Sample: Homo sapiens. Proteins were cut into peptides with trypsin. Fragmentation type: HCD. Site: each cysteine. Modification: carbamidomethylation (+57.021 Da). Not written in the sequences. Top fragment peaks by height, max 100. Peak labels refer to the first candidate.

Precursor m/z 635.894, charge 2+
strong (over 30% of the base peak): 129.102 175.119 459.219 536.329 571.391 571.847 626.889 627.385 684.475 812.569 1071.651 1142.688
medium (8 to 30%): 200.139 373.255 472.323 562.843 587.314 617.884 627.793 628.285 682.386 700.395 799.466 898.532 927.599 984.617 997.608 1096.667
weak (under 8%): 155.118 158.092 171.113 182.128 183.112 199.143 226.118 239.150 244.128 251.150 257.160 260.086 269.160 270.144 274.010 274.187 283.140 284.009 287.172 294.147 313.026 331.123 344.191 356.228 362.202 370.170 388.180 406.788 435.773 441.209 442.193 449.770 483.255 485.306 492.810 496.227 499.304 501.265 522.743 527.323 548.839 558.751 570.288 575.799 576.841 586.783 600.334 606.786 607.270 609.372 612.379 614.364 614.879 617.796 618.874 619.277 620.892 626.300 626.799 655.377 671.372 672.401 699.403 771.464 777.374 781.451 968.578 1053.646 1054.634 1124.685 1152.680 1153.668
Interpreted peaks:
| m/z | ion |
|---|---|
| 175.119 | y1 +R |
| 274.187 | y2 +V |
| 373.255 | y3 +V |
| 472.323 | y4 +V |
| 571.391 | y5 +V |
| 684.475 | y6 +I |
| 812.569 | y7 +K |
| 406.788 | y7^2 |
| 927.599 | y8 +D |
| 984.617 | y9 +G |
| 492.810 | y9^2 |
| 1071.651 | y10 +S |
| 536.329 | y10^2 |
| 1142.688 | y11 +A |
| 571.847 | y11^2 |
| 200.139 | b2 +KA |
| 287.172 | b3 +S |
| 344.191 | b4 +G |
| 459.219 | b5 +D |
| 587.314 | b6 +K |
| 700.395 | b7 +I |
| 799.466 | b8 +V |
| 898.532 | b9 +V |
| 449.770 | b9^2 |
| 997.608 | b10 +V |
| 499.304 | b10^2 |
| 1096.667 | b11 +V |
| 548.839 | b11^2 |
| 158.092 | y1-17 |
| 257.160 | y2-17 |
| 356.228 | y3-17 |
| 1053.646 | y10-18 |
| 527.323 | y10-18^2 |
| 1124.685 | y11-18 |
| 562.843 | y11-18^2 |
| 182.128 | b2-18 |
| 183.112 | b2-17 |
| 269.160 | b3-18 |
| 270.144 | b3-17 |
| 441.209 | b5-18 |
| 442.193 | b5-17 |
| 570.288 | b6-17 |
| 682.386 | b7-18 |
| 781.451 | b8-18 |
| 672.401 | a7 |
| 626.889 | precursor-18^2 |
| 627.385 | precursor-17^2 |
| 199.143 | internal VV |
| 244.128 | internal DK |
| 260.086 | internal SGD |
| 331.123 | internal ASGD |
| 388.180 | internal SGDK |
Possible identities:
1) KASGDKIVVVVR: 99%
Modifications: none; Elemental formula: C56H103N17O16; Theoretical neutral mass: 1269.7769 Da; Intensity explained: 83%